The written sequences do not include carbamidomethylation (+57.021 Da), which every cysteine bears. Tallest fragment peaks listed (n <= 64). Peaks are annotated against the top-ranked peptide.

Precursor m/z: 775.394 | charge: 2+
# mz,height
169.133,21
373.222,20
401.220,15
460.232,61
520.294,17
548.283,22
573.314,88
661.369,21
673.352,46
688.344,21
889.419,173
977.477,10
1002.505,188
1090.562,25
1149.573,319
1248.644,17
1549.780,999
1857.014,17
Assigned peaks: y4 at 460.232, y5 +L at 573.314, y6 +D at 688.344, y8 +NS at 889.419, y9 +L at 1002.505, y10 +F at 1149.573, y11 +V at 1248.644, y12(2+) +P at 673.352, b4 at 401.220, b5 +F at 548.283, b6 +L at 661.369, b9 +NSD at 977.477, b10 +L at 1090.562, a4 at 373.222, a5 at 520.294, p at 1549.780
First choice: FGPVFLNSDLPMGR (99%)
Modified residues: none | Molecular formula: C71H108N18O19S | Share of listed intensity explained: 98% | Backbone bonds with an ion: 8 of 13 | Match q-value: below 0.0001 | Neutral mass: 1548.773 Da

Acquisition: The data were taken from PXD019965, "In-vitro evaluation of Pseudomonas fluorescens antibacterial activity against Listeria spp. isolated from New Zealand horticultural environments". Derived from Pseudomonas fluorescens. The sample: material: cells; medium: BHI broth; time: 24 h growth; extract: whole-cell lysate, tryptic digest. Digestion: trypsin. Instrument: TripleTOF 6600.